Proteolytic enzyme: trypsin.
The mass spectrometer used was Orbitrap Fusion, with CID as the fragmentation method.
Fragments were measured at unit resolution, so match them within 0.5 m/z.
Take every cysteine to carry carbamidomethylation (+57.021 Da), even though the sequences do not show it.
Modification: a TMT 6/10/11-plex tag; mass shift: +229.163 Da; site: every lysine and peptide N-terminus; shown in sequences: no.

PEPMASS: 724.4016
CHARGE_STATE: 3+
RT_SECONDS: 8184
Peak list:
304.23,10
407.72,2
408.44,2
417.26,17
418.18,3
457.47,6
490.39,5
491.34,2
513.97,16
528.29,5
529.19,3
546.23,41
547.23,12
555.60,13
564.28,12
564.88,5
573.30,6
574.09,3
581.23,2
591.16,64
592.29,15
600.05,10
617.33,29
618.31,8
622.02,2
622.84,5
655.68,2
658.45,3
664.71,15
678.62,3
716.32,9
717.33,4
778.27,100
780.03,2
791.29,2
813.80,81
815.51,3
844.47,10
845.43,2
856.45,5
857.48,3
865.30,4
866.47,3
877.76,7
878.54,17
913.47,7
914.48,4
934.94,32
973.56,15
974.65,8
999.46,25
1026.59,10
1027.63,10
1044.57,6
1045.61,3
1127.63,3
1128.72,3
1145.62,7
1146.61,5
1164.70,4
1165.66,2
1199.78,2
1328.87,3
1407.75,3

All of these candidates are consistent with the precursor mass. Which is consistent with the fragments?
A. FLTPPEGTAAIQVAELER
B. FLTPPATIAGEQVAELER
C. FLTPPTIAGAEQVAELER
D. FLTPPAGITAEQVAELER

Candidate D: FLTPPAGITAEQVAELER. The counts of b and y ions that match are 10 for A, 12 for B, 13 for C and 18 for D.

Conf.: confident
Peak annotations: 778.27 (b13^2); 813.80 (b14^2); 591.16 (b10-18^2); 546.23 (y4); 934.94 (b16^2); 617.33 (y5); 999.46 (b17^2); 417.26 (y3); 513.97 (y9-18^2 or b8^2); 973.56 (y8); 664.71 (b11^2); 555.60 (b9-18^2); 547.23 (y4 13C); 564.28 (b9^2 or y10-18^2); 304.23 (y2); 844.47 (y7); 1026.59 (b8); 600.05 (b10^2); 716.32 (y6); 618.31 (y5 13C); 974.65 (y8 13C); 1145.62 (y10); 913.47 (b7); 1044.57 (y9); 528.29 (y4-18); 1146.61 (y10 13C); 490.39 (b2); 856.45 (b6); 914.48 (b7 13C); 717.33 (y6 13C); 658.45 (y12^2); 1045.61 (y9 13C); 418.18 (y3 13C); 1127.63 (b9); 857.48 (b6 13C); 1128.72 (b9 13C); 845.43 (y7 13C)